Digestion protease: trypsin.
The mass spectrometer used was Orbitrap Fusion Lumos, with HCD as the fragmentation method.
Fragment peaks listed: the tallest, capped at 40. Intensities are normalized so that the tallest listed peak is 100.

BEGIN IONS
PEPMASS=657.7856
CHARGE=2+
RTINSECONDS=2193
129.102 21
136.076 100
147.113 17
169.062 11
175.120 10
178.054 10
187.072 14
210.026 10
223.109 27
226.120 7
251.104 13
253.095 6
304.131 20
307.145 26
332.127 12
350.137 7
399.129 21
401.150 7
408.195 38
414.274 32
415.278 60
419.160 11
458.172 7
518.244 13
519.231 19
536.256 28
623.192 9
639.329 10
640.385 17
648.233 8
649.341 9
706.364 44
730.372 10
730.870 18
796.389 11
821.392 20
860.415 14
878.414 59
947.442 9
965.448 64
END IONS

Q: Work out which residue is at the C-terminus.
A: Residue: lysine (K).

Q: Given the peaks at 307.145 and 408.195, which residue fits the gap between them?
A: The gap is 101.050, which matches threonine (T), residue mass 101.048.

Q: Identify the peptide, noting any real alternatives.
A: {"EGYSGDGIQTC[Carbamidomethyl]K": 0.99}

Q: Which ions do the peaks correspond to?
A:
ion	m/z
y1-18	129.102
imm(Y)	136.076
y1	147.113
b2-18	169.062
b2	187.072
int(YS-28)	223.109
int(YS)	251.104
y2	307.145
b3-18	332.127
b3	350.137
y3	408.195
b4-18	419.160
y4-18	518.244
y4-17	519.231
y4	536.256
b7-18	648.233
y5	649.341
y6	706.364
y7	821.392
y8	878.414
y9-18	947.442
y9	965.448

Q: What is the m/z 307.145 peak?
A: For m/z 307.145, the assignment is y2: the last 2 residues (CK), charge 1+.